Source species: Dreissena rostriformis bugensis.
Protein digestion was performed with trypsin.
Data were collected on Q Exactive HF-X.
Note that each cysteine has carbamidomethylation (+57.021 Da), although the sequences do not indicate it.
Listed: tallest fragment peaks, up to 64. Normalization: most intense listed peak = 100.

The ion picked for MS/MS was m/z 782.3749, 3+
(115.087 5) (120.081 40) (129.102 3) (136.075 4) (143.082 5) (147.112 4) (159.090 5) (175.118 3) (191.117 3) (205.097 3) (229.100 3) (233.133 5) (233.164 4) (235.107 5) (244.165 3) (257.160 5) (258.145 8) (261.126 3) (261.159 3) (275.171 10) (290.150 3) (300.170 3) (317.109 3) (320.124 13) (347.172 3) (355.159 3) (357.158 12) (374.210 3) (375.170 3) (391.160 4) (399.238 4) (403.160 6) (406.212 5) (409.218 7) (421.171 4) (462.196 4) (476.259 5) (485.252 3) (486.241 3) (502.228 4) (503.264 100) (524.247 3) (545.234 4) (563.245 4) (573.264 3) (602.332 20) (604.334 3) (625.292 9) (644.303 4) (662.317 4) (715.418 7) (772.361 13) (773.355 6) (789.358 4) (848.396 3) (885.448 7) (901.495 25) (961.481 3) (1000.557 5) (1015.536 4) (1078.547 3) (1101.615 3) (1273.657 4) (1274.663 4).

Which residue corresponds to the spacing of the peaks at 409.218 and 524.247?
gap=115.029; residue=aspartate (D); residue mass=115.027

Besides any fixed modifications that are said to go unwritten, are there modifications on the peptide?
Yes. What should be reported: oxidation on M1.

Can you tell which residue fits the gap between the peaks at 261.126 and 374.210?
Gap of 113.084 observed, consistent with residue mass 113.084 for leucine or isoleucine (L/I).

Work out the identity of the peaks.
120.081 -> immonium F, 136.075 -> immonium Y, 175.118 -> y1, 233.133 -> a2, 261.126 -> b2, 317.109 -> int SND, 374.210 -> b3, 409.218 -> y3, 524.247 -> y4, 625.292 -> y5, 772.361 -> y6, 789.358 -> b6, 885.448 -> y7

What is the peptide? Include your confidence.
M[Oxidation]IIYHDIISNDELFTDSFR
How sure: confident, 99%

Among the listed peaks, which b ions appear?
b2, b3 and b6.

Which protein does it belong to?
TCTP domain-containing protein (DPMN_139283, A0A9D4G983, Dreissena polymorpha), residues 1 to 19.

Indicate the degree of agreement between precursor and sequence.
Calculation gives m/z 782.3755, hence an error of -0.7 ppm.

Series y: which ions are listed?
y1, y3, y4, y5, y6 and y7.